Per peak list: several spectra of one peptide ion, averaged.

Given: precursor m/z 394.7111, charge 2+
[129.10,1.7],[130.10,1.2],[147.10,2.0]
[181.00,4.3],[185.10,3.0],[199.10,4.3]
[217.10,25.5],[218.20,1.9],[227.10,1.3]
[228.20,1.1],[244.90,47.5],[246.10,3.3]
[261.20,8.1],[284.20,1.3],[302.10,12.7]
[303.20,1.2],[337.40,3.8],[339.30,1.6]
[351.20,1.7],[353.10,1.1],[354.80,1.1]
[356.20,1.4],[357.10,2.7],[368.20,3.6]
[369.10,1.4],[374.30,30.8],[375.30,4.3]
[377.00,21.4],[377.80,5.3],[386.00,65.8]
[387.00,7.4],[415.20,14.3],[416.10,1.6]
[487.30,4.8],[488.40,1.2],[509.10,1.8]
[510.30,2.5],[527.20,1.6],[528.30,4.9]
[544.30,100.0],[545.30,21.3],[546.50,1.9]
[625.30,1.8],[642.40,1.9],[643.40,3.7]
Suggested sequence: DEGLLNK
Est. probability: 0.99
Formula: C33H57N9O13
From protein: L-cystine-binding protein TcyJ (tcyJ, P0AEM9)
Assigned peaks:
| m/z | ion |
|---|---|
| 217.10 | a_2 |
| 261.20 | y_2 |
| 302.10 | b_3 |
| 337.40 | y_6 2+ |
| 374.30 | y_3 |
| 375.30 | y_3 M+1 |
| 386.00 | prec-H2O 2+ |
| 415.20 | b_4 |
| 416.10 | b_4 M+1 |
| 487.30 | y_4 |
| 488.40 | y_4 M+1 |
| 510.30 | b_5-H2O |
| 528.30 | b_5 |
| 544.30 | y_5 |
| 545.30 | y_5 M+1 |

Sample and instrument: The sample comes from Escherichia coli. Fragmentation by CID. Low-resolution MS/MS; allow 0.5 m/z on fragment masses.